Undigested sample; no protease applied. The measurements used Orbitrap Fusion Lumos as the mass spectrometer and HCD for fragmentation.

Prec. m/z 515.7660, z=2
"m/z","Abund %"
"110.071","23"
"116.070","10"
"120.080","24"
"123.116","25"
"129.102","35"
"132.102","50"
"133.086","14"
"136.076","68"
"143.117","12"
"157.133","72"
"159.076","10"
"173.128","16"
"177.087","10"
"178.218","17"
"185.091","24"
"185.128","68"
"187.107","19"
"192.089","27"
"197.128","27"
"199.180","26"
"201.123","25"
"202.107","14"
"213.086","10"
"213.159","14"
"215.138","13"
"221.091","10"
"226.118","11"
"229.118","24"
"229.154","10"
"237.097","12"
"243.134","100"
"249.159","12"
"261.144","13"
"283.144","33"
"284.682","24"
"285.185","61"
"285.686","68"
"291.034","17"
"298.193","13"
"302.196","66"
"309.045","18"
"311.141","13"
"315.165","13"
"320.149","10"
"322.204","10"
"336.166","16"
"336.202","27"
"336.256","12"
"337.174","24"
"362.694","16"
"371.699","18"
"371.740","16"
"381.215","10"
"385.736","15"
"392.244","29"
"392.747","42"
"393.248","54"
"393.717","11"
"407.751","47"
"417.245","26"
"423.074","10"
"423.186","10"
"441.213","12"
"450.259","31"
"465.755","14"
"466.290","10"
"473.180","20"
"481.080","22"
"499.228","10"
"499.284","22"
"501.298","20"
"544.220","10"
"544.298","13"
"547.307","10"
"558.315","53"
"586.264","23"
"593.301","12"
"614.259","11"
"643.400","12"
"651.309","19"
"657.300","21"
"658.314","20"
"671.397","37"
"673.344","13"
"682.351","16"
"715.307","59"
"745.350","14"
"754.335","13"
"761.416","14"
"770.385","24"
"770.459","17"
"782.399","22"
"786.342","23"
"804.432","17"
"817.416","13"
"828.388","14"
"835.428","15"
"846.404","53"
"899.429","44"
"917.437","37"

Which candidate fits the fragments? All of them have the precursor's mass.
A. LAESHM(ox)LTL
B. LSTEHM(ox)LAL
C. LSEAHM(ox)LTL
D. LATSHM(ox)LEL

Answer: D (LATSHM(ox)LEL).

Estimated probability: 0.99
Matched peaks:
immonium H	110.071
y1	132.102
a2	157.133
b2	185.128
y2-H2O	243.134
y2	261.144
b6-H2O++	320.149
b8-H2O++	441.213
internal-TSHM(ox)	473.180
b6-CH4SO	593.301
b6	657.300
y6	745.350
b7	770.385
y7-CH4SO	782.399
y7-H2O	828.388
b8-CH4SO	835.428
y7	846.404
b8	899.429
y8	917.437